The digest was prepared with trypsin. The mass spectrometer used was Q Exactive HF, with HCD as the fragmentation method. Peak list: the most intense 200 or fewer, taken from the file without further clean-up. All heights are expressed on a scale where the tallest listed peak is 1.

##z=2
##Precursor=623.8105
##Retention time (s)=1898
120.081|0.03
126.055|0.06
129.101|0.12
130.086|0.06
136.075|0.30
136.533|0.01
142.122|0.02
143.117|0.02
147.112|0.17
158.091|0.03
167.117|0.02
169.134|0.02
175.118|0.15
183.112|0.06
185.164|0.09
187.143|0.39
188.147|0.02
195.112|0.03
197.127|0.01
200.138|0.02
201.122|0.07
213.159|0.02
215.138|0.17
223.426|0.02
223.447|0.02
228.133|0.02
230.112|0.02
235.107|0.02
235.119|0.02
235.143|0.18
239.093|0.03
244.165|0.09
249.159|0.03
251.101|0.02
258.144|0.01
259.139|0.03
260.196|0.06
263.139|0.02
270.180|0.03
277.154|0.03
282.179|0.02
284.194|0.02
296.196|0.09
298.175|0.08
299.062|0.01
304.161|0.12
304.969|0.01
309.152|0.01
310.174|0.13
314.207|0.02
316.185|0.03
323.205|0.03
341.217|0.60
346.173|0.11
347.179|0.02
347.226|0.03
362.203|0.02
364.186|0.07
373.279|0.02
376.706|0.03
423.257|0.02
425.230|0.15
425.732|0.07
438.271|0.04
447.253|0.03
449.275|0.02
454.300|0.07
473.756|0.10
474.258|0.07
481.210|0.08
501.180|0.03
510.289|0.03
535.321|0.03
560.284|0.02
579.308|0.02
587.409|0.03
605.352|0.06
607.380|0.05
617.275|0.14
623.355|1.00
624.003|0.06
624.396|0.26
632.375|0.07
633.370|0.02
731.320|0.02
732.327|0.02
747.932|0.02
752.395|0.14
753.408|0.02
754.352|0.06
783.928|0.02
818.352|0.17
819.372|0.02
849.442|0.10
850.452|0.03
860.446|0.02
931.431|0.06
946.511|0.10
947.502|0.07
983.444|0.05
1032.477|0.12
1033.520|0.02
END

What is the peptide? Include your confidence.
{"TLTISNPQGC[+57.0215]R": "secure"}

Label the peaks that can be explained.
158.09 is y1-NH3, 175.12 is y1, 187.14 is a2, 188.15 is a2 13C, 197.13 is b2-H2O, 215.14 is b2, 298.18 is b3-H2O, 316.19 is b3, 617.28 is y5, 731.32 is y6, 732.33 is y6 13C, 818.35 is y7, 931.43 is y8, 1032.48 is y9